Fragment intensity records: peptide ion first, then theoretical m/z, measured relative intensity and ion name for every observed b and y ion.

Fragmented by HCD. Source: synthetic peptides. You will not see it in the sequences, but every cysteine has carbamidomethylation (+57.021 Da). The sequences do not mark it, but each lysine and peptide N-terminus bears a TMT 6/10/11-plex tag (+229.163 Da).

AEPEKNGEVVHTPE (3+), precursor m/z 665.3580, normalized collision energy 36
245.113 4 y2
301.207 6 b1
346.161 58 y3
430.250 17 b2
483.220 5 y4
507.305 4 b5++
564.327 5 b6++
582.288 1 y5
592.837 7 b7++
656.345 5 b4
657.359 89 b8++
706.893 100 b9++
756.427 96 b10++
824.957 21 b11++
1313.710 2 b8
1412.779 2 b9
1511.847 3 b10

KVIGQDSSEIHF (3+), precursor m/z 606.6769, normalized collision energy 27
166.086 4 y1
294.218 2 b1++
303.145 38 y2
343.752 2 b2++
400.294 8 b3++
416.229 8 y3
492.834 2 b5++
550.347 17 b6++
593.863 6 b7++
637.379 9 b8++
701.901 100 b9++
719.336 2 y6
758.443 64 b10++

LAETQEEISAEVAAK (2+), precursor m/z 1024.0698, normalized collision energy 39
343.254 100 b1
376.276 95 y1
414.291 66 b2
447.313 80 y2
518.350 86 y3
543.334 98 b3
617.418 52 y4
644.382 41 b4
746.461 29 y5
772.440 46 b5
817.498 23 y6
901.483 54 b6
904.530 53 y7
1017.614 21 y8
1030.525 92 b7
1143.609 37 b8
1146.657 21 y9
1230.641 20 b9
1275.699 13 y10
1301.679 11 b10
1403.758 7 y11
1430.721 19 b11
1504.806 6 y12
1529.790 7 b12
1600.827 4 b13
1704.885 4 y14

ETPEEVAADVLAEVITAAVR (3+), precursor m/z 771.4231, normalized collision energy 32
175.119 22 y1
345.224 16 y3
416.262 33 y4
517.309 41 y5
630.393 58 y6
686.356 13 b4
729.462 42 y7
815.398 63 b5
858.504 63 y8
914.467 46 b6
929.541 100 y9
985.504 20 b7
1042.625 64 y10
1056.541 16 b8
1171.568 45 b9
1270.636 18 b10
1327.758 13 y13
1383.720 13 b11

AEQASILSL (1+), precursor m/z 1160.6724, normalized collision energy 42
219.134 2 y2
301.207 58 b1
430.250 100 b2
558.308 96 b3
629.346 63 b4
716.378 50 b5
829.462 4 b6

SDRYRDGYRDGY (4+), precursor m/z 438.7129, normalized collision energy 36
182.081 41 y1
239.103 12 y2
294.669 35 b3++
303.170 24 b5+++
317.202 28 b1
341.512 92 b6+++
360.519 6 b7+++
376.200 5 b4++
414.874 9 b8+++
432.229 100 b2
440.874 29 y10+++
466.907 13 b9+++
501.225 40 y8++
510.231 47 y4
511.764 6 b6++
524.257 12 b11+++
582.757 28 y9++
621.807 32 b8++
673.294 19 y5
730.315 87 y6
751.394 6 b4
845.342 19 y7

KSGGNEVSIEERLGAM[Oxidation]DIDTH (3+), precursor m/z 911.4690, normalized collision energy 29
156.077 100 y1
257.124 76 y2
372.151 18 y3
485.235 21 y4
516.298 13 b6++
565.832 15 b7++
587.428 7 b1
609.348 12 b8++
637.296 7 y11++
665.890 6 b9++
730.411 12 b10++
794.933 6 b11++
872.983 8 b12++
929.525 12 b13++
993.555 5 b15++
1124.586 29 b17++
1181.128 14 b18++
1238.641 81 b19++
1289.165 34 b20++